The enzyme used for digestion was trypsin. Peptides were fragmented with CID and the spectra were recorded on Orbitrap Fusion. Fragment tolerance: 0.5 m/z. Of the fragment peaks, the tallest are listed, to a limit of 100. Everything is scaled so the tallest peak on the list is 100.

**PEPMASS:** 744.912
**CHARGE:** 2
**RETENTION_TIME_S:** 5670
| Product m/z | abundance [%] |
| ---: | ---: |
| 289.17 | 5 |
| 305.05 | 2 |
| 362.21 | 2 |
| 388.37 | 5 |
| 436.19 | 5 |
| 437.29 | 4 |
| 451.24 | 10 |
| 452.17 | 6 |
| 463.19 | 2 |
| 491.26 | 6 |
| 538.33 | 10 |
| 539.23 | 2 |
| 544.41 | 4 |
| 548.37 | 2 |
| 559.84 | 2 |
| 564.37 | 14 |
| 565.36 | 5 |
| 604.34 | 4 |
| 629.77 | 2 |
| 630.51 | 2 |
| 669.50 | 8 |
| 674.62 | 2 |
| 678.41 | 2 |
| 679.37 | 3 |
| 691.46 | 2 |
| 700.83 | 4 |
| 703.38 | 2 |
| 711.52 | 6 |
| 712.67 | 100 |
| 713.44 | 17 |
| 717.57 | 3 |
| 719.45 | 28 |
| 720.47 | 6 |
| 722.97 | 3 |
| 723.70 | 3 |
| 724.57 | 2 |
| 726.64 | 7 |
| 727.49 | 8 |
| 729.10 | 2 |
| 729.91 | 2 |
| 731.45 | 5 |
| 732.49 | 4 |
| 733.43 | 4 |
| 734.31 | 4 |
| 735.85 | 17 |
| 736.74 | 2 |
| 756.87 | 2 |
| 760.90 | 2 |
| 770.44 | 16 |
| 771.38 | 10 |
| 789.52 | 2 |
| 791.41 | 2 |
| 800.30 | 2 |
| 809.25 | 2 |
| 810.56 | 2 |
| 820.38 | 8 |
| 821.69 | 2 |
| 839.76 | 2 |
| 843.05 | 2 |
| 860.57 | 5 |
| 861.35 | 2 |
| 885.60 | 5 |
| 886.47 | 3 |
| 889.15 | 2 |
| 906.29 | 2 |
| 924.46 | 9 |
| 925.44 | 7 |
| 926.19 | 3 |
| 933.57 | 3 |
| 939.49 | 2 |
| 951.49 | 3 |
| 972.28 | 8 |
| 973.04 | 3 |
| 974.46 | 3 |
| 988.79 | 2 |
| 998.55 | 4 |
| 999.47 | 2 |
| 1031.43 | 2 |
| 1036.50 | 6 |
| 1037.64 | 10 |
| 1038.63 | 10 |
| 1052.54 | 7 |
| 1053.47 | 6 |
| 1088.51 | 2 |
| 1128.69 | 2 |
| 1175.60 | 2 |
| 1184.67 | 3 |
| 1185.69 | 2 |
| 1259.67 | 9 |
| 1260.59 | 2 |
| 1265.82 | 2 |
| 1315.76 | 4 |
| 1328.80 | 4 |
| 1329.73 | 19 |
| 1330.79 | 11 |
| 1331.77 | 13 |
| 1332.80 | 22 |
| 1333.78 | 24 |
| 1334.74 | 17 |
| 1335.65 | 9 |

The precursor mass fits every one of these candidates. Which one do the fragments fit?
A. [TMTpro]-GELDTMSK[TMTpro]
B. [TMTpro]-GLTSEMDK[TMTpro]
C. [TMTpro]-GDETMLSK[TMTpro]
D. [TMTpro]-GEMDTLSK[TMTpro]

A, which is [TMTpro]-GELDTMSK[TMTpro].

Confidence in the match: near certain
Peak identities:
y1: 451.24
y2: 538.33
y3: 669.50
y4: 770.44
y5: 885.60
y6: 998.55
y7²⁺: 564.37
b2: 491.26
b3: 604.34
b4: 719.45
b5: 820.38
b6: 951.49
b6-H2O: 933.57
a2: 463.19
prec-H2O²⁺: 735.85
y2+i: 539.23
b4+i: 720.47
y4+i: 771.38
y5+i: 886.47
y6+i: 999.47